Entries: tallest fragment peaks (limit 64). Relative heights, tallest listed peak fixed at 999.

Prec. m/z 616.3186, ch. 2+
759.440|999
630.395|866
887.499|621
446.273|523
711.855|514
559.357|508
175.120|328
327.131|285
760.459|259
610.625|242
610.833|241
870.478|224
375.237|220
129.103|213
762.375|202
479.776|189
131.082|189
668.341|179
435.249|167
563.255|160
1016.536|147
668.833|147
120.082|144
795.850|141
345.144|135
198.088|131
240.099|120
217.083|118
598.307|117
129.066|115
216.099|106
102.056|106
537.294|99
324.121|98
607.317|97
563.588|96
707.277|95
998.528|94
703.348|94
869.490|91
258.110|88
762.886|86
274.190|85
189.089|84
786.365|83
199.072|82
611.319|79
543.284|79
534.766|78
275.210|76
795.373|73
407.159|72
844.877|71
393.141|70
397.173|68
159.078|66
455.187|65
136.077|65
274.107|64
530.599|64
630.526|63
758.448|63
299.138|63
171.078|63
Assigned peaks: 175.120 [y1], 274.190 [y2], 375.237 [y3], 446.273 [y4], 559.357 [y5], 630.395 [y6], 759.440 [y7], 887.499 [y8], 1016.536 [y9], 129.066 [b2], 216.099 [b3], 345.144 [b4], 786.365 [b8], 869.490 [y8-H2O], 870.478 [y8-NH3], 435.249 [y8-H2O++], 998.528 [y9-H2O], 543.284 [y10-H2O++], 198.088 [b3-H2O], 327.131 [b4-H2O], 455.187 [b5-H2O], 607.317 [precursor-H2O++], 189.089 [internal SE-CO], 199.072 [internal SE-H2O], 217.083 [internal SE], 240.099 [internal EQ-H2O], 258.110 [internal EQ], 274.107 [internal GSE], 102.056 [imm E]
Likeliest peptide: AGSEQEALATVR [99%]
Precursor error: +1.8 ppm
Explained intensity: 59%
Measured neutral mass: 1230.623 Da
Stretches of unproven order: A1-G2

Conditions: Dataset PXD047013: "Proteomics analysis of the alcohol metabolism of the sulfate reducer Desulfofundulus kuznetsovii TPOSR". Organism(s): Desulfofundulus sp. TPOSR. Sample conditions: strain: TPOSR (DSM 110707); genome: GCF_011393055.1; material: cells; treatment: lactate (20 mM) as electron donor; time: mid-exponential phase. Digested with trypsin. The mass spectrometer used was Orbitrap Exploris 480, with HCD as the fragmentation method.